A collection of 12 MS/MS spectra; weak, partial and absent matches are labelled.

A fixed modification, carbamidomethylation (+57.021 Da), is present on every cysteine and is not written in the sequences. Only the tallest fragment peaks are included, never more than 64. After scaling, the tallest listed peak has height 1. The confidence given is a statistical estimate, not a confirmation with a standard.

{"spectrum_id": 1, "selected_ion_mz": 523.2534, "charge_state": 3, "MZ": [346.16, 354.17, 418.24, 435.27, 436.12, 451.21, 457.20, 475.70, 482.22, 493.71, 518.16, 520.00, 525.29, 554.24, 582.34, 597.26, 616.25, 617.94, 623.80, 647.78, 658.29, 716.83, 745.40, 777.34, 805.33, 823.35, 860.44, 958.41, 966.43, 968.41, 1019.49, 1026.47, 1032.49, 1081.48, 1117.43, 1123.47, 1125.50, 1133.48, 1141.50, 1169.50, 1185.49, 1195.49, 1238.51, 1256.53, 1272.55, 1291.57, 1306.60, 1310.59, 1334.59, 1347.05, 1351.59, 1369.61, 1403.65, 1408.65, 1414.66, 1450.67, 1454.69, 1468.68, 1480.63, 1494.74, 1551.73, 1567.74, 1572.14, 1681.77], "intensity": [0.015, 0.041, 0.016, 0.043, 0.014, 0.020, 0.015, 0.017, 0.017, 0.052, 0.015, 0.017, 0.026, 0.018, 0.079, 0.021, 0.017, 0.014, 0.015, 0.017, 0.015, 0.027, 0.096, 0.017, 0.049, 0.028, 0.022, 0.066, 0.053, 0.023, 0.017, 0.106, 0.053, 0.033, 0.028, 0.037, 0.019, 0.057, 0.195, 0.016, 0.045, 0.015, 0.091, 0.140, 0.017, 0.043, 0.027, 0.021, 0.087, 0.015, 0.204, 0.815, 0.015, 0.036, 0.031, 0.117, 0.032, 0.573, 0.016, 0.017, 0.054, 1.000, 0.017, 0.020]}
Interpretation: VVLDDKDYFLFR and a calcium ion in place of two protons (+37.947 Da), position not fixed by the fragments [90%]
Observed mass: 1566.738 Da
Peaks accounted for: y(3) 435.27; y(4) 582.34; y(5) 745.40; y(7) 1026.47; y(8) 1141.50; y(9) 1256.53; y(10) 1369.61; y(11) 1468.68; b(7) 823.35; b(8)++ 493.71; b(9) 1133.48; y(3)-NH3 418.24; y(9)-H2O 1238.51; y(10)-H2O 1351.59; y(11)-H2O 1450.67; b(7)-H2O 805.33; b(8)-H2O 968.41; parent 1567.74

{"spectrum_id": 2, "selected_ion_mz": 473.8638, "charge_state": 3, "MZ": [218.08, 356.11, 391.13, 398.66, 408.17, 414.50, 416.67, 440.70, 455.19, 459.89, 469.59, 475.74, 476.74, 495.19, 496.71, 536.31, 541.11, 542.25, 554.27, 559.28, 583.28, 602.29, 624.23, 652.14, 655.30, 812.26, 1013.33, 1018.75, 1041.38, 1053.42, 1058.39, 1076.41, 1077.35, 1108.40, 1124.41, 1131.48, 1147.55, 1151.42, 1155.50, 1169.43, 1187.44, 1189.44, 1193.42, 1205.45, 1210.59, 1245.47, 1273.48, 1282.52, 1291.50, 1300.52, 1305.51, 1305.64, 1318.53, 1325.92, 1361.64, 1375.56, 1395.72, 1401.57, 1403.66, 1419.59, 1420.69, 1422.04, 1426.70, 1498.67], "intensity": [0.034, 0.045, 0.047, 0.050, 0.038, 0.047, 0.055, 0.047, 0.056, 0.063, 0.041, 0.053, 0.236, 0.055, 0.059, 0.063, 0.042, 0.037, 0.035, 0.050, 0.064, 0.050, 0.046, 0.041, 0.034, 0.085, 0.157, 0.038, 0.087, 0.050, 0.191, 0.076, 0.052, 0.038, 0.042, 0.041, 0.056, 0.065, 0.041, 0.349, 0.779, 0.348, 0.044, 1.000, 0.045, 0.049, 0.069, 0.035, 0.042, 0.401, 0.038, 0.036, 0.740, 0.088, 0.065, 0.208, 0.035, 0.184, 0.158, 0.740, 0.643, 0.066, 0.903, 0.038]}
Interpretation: TLEEDEEELFK, carrying a calcium ion in place of two protons (+37.947 Da) at an undetermined site [90%]
Observed mass: 1418.570 Da
Peaks accounted for: y(4) 536.31; y(6)++ 416.67; y(8) 1076.41; y(9) 1205.45; y(10) 1318.53; b(8) 1013.33; b(10) 1273.48; y(8)-H2O 1058.39; y(9)-H2O 1187.44; y(10)-H2O 1300.52; b(9)-H2O 1108.40; parent 1419.59; int(EDEE[+37.9469]) 541.11

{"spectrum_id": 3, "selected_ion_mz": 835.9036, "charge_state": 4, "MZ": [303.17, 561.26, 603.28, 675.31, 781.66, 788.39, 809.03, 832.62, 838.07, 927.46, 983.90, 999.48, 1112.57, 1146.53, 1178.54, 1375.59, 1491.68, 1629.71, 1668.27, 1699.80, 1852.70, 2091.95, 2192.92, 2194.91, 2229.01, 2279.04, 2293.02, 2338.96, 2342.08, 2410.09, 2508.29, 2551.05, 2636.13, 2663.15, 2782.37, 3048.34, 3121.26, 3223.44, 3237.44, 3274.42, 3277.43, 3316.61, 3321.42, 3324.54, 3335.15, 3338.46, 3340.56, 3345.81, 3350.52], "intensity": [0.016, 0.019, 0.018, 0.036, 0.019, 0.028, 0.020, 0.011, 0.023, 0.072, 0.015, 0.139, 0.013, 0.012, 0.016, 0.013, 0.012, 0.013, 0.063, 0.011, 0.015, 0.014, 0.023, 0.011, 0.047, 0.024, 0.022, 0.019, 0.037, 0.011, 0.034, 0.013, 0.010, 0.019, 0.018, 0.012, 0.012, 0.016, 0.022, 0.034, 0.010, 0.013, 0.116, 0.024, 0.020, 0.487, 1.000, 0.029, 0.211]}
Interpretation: ADNKFNKEQQNAFYEILHLPNLNEEQR with a potassium ion in place of a proton (+37.956 Da) (unlocalised) [40%]
Observed mass: 3339.585 Da
Peaks accounted for: y(2) 303.17; y(4) 561.26; y(5) 675.31; y(6) 788.39; y(8) 999.48; y(9) 1112.57; b(17) 2091.95; b(18) 2229.01; b(19) 2342.08; parent 3340.56

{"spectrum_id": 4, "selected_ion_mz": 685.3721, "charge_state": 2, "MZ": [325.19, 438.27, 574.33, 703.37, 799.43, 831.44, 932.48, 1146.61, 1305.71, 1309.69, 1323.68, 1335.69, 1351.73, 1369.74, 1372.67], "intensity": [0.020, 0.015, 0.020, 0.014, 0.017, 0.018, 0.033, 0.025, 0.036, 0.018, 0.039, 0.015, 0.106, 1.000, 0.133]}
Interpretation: none found
Observed mass: 1368.730 Da

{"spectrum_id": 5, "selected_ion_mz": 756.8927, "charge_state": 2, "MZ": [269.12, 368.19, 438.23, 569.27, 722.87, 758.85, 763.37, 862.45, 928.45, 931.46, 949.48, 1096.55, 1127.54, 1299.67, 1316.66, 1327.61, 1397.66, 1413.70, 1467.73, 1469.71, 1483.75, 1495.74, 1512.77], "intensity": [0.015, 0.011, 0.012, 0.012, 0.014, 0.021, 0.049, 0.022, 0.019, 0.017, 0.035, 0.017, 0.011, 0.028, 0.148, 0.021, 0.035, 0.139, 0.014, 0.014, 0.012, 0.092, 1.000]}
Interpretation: no peptide assigned
Observed mass: 1511.771 Da

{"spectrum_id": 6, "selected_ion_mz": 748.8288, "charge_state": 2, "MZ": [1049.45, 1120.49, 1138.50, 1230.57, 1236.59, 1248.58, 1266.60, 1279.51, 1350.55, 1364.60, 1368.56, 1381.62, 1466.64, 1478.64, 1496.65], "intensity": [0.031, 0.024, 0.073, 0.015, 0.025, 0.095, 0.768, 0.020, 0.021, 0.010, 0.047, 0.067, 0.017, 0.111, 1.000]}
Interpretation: DDPSQSANLLAEAK + a calcium ion in place of two protons (+37.947 Da) (site open) [40%]
Observed mass: 1495.643 Da
Peaks accounted for: y(13) 1381.62; b(12) 1279.51; b(13) 1350.55; y(13)-NH3 1364.60; parent 1496.65

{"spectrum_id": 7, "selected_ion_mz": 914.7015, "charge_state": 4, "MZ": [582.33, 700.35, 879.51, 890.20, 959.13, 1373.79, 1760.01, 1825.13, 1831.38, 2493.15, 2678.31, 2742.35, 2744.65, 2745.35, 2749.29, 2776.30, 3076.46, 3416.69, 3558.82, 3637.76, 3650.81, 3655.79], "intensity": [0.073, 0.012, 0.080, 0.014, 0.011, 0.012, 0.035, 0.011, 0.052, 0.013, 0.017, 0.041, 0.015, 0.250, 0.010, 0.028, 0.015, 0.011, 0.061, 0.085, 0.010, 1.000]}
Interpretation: HTFSGVAS[+79.9663]VESSSGEAFHVGKTPIVGQPSIPGGPVR [15%]; HTFSGVASVES[+79.9663]SSGEAFHVGKTPIVGQPSIPGGPVR [10%]; HTFSGVASVESS[+79.9663]SGEAFHVGKTPIVGQPSIPGGPVR [10%]; HTFSGVASVESSS[+79.9663]GEAFHVGKTPIVGQPSIPGGPVR [10%]
Positional isomers that this scan does not fully resolve.
Observed mass: 3654.777 Da
Peaks accounted for (best match): y(6) 582.33; y(9) 879.51; y(14) 1373.79; b(7) 700.35; b(24) 2493.15; parent-H3PO4++++ 890.20; parent 3655.79

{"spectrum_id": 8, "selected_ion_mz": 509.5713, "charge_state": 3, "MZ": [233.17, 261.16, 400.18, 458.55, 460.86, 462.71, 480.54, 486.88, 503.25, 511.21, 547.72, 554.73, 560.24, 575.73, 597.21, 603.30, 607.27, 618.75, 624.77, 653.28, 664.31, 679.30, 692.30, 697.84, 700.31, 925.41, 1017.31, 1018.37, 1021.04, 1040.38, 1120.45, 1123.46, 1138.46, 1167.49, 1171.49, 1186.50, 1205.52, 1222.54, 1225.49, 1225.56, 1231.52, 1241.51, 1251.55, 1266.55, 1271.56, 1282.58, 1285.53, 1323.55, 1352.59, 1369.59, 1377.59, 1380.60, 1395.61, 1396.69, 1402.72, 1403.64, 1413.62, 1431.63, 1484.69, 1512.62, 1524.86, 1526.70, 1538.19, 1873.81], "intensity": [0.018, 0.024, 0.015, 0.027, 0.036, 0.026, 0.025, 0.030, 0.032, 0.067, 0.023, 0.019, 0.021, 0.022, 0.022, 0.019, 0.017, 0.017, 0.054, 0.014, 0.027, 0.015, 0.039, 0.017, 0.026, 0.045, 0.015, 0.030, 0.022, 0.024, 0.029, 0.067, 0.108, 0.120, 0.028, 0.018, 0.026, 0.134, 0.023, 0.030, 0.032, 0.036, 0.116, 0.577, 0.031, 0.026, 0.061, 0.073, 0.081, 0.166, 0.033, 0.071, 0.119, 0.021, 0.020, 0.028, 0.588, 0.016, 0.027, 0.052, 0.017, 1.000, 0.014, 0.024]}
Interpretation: unassigned
Observed mass: 1525.692 Da

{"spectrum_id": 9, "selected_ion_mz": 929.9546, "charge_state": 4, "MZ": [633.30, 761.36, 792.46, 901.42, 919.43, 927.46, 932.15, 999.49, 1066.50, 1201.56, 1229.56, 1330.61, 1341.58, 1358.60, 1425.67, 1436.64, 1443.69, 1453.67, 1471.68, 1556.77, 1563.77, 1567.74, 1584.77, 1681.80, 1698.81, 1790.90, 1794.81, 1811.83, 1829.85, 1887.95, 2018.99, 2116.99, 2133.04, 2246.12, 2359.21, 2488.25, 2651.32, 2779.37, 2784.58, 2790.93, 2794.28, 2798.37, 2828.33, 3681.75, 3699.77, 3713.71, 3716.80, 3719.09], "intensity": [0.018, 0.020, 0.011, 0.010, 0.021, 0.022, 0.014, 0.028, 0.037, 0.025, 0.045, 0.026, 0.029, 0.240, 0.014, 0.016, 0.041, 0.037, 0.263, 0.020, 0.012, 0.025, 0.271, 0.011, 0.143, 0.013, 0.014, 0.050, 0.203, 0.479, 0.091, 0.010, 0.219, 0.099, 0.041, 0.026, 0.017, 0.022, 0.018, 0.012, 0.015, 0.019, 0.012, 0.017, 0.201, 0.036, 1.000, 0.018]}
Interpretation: FNKDQQSAFYEILNMPNLNEEQRN[+0.9840]GFIQSLK [65%]; FNKDQQSAFYEILNMPNLN[+0.9840]EEQRNGFIQSLK [10%]; FNKDQQSAFYEILNMPNLNEEQ[+0.9840]RNGFIQSLK [10%]
Positional isomers that this scan does not fully resolve.
Observed mass: 3715.789 Da
Peaks accounted for (best match): y(7) 792.46; y(13) 1563.77; y(15) 1790.90; y(16) 1887.95; y(17) 2018.99; y(18) 2133.04; y(19) 2246.12; y(20) 2359.21; y(21) 2488.25; y(22) 2651.32; y(23) 2798.37; b(5) 633.30; b(6) 761.36; b(8) 919.43; b(9) 1066.50; b(10) 1229.56; b(11) 1358.60; b(12) 1471.68; b(13) 1584.77; b(14) 1698.81; b(15) 1829.85; b(11)-NH3 1341.58; b(12)-H2O 1453.67; b(13)-NH3 1567.74; b(15)-H2O 1811.83; a(10) 1201.56; a(11) 1330.61; a(12) 1443.69; a(13) 1556.77; parent 3716.80

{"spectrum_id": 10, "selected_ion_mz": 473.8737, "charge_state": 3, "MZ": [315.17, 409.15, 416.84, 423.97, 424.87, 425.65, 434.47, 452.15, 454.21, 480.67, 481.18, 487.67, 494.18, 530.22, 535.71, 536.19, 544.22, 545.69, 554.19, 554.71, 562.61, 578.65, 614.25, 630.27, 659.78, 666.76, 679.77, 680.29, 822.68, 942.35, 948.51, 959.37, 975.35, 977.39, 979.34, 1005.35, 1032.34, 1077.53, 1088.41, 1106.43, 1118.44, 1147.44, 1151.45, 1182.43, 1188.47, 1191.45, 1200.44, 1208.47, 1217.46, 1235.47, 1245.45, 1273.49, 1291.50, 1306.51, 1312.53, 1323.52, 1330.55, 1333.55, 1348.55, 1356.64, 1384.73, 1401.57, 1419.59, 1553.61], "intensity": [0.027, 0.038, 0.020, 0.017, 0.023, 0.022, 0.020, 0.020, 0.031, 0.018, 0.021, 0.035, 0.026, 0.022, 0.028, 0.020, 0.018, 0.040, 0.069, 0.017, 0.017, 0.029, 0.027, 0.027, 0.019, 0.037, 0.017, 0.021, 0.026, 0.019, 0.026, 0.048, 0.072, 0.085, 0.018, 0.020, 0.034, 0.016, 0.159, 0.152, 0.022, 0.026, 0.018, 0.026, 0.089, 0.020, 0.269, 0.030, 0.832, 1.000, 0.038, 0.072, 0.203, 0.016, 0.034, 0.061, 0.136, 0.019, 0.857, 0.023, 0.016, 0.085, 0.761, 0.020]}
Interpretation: no confident match
Observed mass: 1418.599 Da

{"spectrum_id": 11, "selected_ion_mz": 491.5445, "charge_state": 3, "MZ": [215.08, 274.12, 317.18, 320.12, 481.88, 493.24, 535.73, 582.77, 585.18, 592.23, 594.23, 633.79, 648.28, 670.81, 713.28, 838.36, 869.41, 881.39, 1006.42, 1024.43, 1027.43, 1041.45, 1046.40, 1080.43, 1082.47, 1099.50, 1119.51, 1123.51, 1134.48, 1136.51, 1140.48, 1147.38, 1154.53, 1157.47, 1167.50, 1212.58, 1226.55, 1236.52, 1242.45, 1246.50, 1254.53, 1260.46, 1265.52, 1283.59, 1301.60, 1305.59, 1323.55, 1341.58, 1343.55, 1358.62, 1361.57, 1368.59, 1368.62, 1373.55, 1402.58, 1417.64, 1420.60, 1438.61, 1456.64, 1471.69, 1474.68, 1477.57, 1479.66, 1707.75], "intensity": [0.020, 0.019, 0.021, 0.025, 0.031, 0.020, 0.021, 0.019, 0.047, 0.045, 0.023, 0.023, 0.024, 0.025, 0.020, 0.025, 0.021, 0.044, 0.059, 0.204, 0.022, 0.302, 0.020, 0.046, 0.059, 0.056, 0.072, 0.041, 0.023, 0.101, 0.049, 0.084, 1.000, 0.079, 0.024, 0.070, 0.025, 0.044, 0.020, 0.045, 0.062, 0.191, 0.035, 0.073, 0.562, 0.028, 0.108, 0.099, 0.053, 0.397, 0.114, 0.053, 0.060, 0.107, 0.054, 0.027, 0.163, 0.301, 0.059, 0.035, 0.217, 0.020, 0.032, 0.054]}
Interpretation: VLISDSLDPCCR and a calcium ion in place of two protons (+37.947 Da), position not fixed by the fragments [35%]
Observed mass: 1471.612 Da
Peaks accounted for: y(4) 592.23; y(9) 1147.38; y(10) 1260.46; y(11) 1373.55; b(8) 881.39; y(10)-H2O 1242.45

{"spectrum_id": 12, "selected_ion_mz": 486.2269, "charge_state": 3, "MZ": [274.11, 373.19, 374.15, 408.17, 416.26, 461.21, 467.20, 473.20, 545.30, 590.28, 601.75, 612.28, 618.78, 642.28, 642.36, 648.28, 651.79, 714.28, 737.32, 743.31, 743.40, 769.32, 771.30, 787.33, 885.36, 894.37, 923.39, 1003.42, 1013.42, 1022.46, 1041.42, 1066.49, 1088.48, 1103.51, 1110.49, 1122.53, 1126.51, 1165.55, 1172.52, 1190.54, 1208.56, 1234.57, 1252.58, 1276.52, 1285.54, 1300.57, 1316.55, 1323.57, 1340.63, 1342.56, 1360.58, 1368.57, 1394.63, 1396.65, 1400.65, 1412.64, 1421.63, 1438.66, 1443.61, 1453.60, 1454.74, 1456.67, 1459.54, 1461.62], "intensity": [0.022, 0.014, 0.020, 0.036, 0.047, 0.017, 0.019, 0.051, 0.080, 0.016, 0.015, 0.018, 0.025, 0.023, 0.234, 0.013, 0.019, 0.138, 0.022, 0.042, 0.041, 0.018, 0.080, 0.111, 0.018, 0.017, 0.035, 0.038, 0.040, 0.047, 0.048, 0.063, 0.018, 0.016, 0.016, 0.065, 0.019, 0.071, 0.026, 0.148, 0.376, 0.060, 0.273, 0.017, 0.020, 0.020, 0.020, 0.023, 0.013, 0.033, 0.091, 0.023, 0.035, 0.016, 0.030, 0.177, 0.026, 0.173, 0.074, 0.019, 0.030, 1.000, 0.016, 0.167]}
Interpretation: GFSVVADTPELQR and a calcium ion in place of two protons (+37.947 Da), position not fixed by the fragments [90%]
Observed mass: 1455.659 Da
Peaks accounted for: y(3) 416.26; y(4) 545.30; y(5) 642.36; y(6) 743.40; y(9) 1066.49; y(10) 1165.55; y(11) 1252.58; b(7) 714.28; b(10) 1041.42; y(11)-H2O 1234.57; b(4)-H2O 373.19; b(9)-H2O 894.37; a(10) 1013.42; parent 1456.67

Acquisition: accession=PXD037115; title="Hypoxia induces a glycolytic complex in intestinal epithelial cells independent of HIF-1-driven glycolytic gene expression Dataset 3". Sample: Homo sapiens. Proteins were proteolysed with trypsin. Acquisition was done on Q Exactive. Processing: isotope clusters collapsed and converted to charge 1; other peaks left as measured.